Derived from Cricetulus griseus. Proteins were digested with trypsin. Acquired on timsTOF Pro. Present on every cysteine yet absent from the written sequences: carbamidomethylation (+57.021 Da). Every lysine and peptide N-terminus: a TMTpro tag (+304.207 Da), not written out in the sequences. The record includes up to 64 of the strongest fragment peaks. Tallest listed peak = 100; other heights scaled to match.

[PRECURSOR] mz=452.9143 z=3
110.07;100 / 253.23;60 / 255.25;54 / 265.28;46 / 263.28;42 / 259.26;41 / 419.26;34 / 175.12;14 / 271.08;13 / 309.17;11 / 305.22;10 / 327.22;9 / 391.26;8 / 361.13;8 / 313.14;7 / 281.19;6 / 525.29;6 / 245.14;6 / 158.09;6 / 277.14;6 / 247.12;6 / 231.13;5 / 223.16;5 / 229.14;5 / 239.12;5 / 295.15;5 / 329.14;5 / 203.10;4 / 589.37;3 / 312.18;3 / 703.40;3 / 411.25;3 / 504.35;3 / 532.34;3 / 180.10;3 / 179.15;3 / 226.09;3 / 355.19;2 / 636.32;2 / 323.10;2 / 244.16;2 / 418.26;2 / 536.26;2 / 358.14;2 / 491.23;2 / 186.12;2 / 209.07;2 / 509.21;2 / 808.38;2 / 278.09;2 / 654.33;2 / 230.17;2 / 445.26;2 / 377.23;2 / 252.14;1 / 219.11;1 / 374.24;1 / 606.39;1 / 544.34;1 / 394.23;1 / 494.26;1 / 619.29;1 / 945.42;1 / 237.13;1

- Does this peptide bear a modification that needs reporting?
  No modification to report.

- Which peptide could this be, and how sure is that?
  NLGNENVHR
Confidence: confident, 99%

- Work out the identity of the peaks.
  y1 175.12, y2 312.18, y3 411.25, y4 525.29, y5 654.33, b1 419.26, b2 532.34, b3 589.37, b4 703.40, y1-NH3 158.09, y2-NH3 295.15, y3-NH3 394.23, y5-H2O 636.32, y7-NH3 808.38, a1 391.26, a2 504.35, imm(H) 110.07

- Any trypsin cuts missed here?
  None.